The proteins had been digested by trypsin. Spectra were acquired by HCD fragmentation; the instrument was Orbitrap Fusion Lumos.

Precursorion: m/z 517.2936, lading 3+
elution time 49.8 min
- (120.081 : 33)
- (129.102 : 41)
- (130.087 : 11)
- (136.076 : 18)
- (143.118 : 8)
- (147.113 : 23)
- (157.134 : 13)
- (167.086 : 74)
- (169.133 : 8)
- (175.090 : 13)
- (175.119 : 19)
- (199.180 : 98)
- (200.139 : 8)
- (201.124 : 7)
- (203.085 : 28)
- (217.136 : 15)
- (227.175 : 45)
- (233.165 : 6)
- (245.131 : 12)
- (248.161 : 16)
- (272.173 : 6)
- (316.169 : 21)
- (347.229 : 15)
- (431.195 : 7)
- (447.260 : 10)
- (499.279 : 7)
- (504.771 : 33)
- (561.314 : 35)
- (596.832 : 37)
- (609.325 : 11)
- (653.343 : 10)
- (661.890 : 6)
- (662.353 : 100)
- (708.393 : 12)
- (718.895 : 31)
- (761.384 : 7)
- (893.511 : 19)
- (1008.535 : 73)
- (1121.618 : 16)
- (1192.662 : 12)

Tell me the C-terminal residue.
Lysine, written K.

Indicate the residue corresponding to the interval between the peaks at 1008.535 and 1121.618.
A residue mass of 113.084, that of leucine or isoleucine (L/I), matches the observed gap of 113.083.

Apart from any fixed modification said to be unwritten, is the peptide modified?
Yes. To report: deamidation on N6.

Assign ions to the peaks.
y12(2+) 662.353; a2 199.180; y9 1008.535; b2 227.175; y1-H2O 129.102; y11(2+) 596.832; y10(2+) 561.314; imm. F 120.081; y9(2+) 504.771; y13(2+) 718.895; MA internal 203.085; y1 147.113; LMA internal 316.169; y8 893.511; y10 1121.618; y2 248.161; y3 347.229; LM-CO internal 217.136; MA-CO internal 175.090; y6 708.393; LM internal 245.131; y11 1192.662; y5 609.325; y1-NH3 130.087; y12-H2O(2+) 653.343; y8(2+) 447.260; MAIN(+0.98) internal 431.195; VT internal 201.124

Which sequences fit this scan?
1. ILMAIN(+0.98)GKVFDVTK | 99%

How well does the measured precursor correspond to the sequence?
From the calculated m/z, 517.2935, an error of +0.3 ppm follows.